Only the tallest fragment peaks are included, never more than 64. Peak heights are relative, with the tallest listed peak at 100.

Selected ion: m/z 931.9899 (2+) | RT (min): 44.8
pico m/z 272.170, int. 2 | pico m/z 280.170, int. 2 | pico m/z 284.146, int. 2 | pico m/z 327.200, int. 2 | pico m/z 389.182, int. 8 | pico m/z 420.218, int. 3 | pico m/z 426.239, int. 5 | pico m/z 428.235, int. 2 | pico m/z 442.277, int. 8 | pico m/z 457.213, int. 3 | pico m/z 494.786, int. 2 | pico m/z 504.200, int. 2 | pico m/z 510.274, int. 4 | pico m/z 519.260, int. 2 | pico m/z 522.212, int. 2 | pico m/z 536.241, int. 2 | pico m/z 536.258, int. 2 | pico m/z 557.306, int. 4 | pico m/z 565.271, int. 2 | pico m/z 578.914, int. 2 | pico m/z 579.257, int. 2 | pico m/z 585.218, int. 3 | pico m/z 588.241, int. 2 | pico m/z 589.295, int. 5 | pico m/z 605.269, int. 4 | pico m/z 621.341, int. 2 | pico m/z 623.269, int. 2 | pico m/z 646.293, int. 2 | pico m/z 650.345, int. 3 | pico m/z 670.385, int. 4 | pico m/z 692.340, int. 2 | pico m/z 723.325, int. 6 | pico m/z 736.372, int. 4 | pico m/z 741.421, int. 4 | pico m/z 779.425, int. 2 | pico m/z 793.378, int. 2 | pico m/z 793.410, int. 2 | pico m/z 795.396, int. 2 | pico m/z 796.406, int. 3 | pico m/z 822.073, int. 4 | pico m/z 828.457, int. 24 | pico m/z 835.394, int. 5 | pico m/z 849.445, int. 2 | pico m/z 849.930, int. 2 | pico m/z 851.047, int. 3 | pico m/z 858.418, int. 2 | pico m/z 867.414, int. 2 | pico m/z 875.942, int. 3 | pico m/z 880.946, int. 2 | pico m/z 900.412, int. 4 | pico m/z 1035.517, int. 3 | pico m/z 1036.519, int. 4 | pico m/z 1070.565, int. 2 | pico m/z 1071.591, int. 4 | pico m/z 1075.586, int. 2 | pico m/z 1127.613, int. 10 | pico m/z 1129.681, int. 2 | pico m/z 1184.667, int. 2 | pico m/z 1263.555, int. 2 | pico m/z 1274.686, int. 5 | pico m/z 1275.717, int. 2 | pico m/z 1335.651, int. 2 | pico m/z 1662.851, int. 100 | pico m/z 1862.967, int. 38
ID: LSPGAYFGEISAIDGLPR
Chance of being right: 99%
Formula: C85H131N21O26
Theoretical neutral mass: 1861.9574 Da
Cleavages seen: 11 of 17
From protein: CRP-family transcription regulator (CCNA_01478, A0A0H3C6P7)
Position in protein: 91-108
Peak assignments:
pico m/z 272.170, int. 2 (y2) | pico m/z 280.170, int. 2 (b3-18) | pico m/z 284.146, int. 2 (unknown) | pico m/z 327.200, int. 2 (unknown) | pico m/z 389.182, int. 8 (internal PGAY) | pico m/z 420.218, int. 3 (unknown) | pico m/z 426.239, int. 5 (b5) | pico m/z 428.235, int. 2 (unknown) | pico m/z 442.277, int. 8 (y4) | pico m/z 457.213, int. 3 (unknown) | pico m/z 494.786, int. 2 (unknown) | pico m/z 504.200, int. 2 (unknown) | pico m/z 510.274, int. 4 (unknown) | pico m/z 519.260, int. 2 (unknown) | pico m/z 522.212, int. 2 (unknown) | pico m/z 536.241, int. 2 (unknown) | pico m/z 536.258, int. 2 (unknown) | pico m/z 557.306, int. 4 (y5) | pico m/z 565.271, int. 2 (unknown) | pico m/z 578.914, int. 2 (unknown) | pico m/z 579.257, int. 2 (unknown) | pico m/z 585.218, int. 3 (unknown) | pico m/z 588.241, int. 2 (unknown) | pico m/z 589.295, int. 5 (b6) | pico m/z 605.269, int. 4 (unknown) | pico m/z 621.341, int. 2 (unknown) | pico m/z 623.269, int. 2 (unknown) | pico m/z 646.293, int. 2 (unknown) | pico m/z 650.345, int. 3 (unknown) | pico m/z 670.385, int. 4 (y6) | pico m/z 692.340, int. 2 (unknown) | pico m/z 723.325, int. 6 (unknown) | pico m/z 736.372, int. 4 (b7) | pico m/z 741.421, int. 4 (y7) | pico m/z 779.425, int. 2 (unknown) | pico m/z 793.378, int. 2 (b8) | pico m/z 793.410, int. 2 (unknown) | pico m/z 795.396, int. 2 (unknown) | pico m/z 796.406, int. 3 (unknown) | pico m/z 822.073, int. 4 (unknown) | pico m/z 828.457, int. 24 (y8) | pico m/z 835.394, int. 5 (unknown) | pico m/z 849.445, int. 2 (unknown) | pico m/z 849.930, int. 2 (unknown) | pico m/z 851.047, int. 3 (unknown) | pico m/z 858.418, int. 2 (unknown) | pico m/z 867.414, int. 2 (unknown) | pico m/z 875.942, int. 3 (unknown) | pico m/z 880.946, int. 2 (unknown) | pico m/z 900.412, int. 4 (unknown) | pico m/z 1035.517, int. 3 (b10) | pico m/z 1036.519, int. 4 (unknown) | pico m/z 1070.565, int. 2 (y10) | pico m/z 1071.591, int. 4 (unknown) | pico m/z 1075.586, int. 2 (unknown) | pico m/z 1127.613, int. 10 (y11) | pico m/z 1129.681, int. 2 (unknown) | pico m/z 1184.667, int. 2 (unknown) | pico m/z 1263.555, int. 2 (unknown) | pico m/z 1274.686, int. 5 (y12) | pico m/z 1275.717, int. 2 (unknown) | pico m/z 1335.651, int. 2 (unknown) | pico m/z 1662.851, int. 100 (y16) | pico m/z 1862.967, int. 38 (precursor)

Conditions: Taxonomy: Caulobacter vibrioides NA1000. Recorded for this sample: strain: NA1000; material: whole cells. Protease used: trypsin. Spectra were acquired on timsTOF Pro.